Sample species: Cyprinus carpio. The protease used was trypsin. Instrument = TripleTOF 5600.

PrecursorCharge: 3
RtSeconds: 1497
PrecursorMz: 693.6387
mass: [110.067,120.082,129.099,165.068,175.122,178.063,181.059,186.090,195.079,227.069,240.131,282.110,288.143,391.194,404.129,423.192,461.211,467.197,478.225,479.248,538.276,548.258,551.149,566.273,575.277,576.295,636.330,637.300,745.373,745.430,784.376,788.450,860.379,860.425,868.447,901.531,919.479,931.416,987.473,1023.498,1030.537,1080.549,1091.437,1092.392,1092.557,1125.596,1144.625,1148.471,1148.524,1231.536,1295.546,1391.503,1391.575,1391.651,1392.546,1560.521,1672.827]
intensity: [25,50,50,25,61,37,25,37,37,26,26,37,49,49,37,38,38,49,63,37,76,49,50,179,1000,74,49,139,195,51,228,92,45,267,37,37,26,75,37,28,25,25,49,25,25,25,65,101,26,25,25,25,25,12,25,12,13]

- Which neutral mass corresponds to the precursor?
  The calculation (m/z − 1.00728) × 3 returns 2077.894 Da.

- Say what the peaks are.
  175.122 y1+ +R, 391.194 y3+ +SE, 478.225 y4+ +S, 575.277 y5+ +P, 288.143 y5++, 745.373 y7+ +GI, 860.425 y8+ +D, 1295.546 y11+ +M[+15.9949]C[+57.0215]Q, 467.197 b5+, 566.273 b6+ +V, 637.300 b7+ +A, 784.376 b8+ +F, 931.416 b9+ +M[+15.9949], 1091.437 b10+ +C[+57.0215], 1231.536 y11-CH4SO+, 548.258 b6-H2O+, 538.276 a6+, 120.082 Imm-F

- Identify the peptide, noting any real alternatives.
  1. SGHGQVAFM[+15.9949]C[+57.0215]QDGIPSSER (99%)

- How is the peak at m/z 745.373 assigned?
  The ion observed at m/z 745.373 is y7+. It represents the last 7 residues (GIPSSER), charge 1+.

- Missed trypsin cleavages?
  Zero missed sites.

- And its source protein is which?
  Serotransferrin (A0A8C1RNZ1), residues 216 to 234 (shared; other genes: 12).

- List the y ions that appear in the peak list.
  y1, y3, y4, y5, y7, y8 and y11.